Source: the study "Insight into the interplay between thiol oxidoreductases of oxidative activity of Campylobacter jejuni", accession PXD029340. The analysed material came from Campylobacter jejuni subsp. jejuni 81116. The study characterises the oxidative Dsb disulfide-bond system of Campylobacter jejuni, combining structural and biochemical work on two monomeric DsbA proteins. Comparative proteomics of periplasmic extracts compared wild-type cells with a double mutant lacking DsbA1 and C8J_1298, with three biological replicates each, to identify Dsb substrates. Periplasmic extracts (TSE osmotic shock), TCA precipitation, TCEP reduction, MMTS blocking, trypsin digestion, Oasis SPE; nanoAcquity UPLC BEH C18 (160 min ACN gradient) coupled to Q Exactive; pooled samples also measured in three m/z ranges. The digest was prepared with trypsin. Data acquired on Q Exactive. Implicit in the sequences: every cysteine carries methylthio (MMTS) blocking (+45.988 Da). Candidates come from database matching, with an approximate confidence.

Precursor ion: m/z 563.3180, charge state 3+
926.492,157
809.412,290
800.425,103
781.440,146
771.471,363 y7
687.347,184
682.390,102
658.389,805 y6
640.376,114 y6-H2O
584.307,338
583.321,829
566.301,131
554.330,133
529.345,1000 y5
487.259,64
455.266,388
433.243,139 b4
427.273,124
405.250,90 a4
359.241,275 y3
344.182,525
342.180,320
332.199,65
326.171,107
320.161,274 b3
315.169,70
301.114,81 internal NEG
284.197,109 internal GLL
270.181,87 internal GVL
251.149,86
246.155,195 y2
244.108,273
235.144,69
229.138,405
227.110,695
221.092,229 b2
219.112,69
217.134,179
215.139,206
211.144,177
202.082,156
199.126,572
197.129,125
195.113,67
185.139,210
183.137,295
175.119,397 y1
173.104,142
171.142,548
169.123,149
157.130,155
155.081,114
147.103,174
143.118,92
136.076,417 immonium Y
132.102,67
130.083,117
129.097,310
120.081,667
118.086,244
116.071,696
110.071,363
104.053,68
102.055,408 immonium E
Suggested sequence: YGVLINEGALEGLLAR (99%)
Modified residues: none | Elemental formula: C76H126N20O23 | Mass error: +1.0 ppm | Bonds covered: 9 of 15 | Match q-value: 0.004 | Protein's organism: Campylobacter jejuni | Residues the ladder does not order: Y1-G2, I5-A9, G12-L13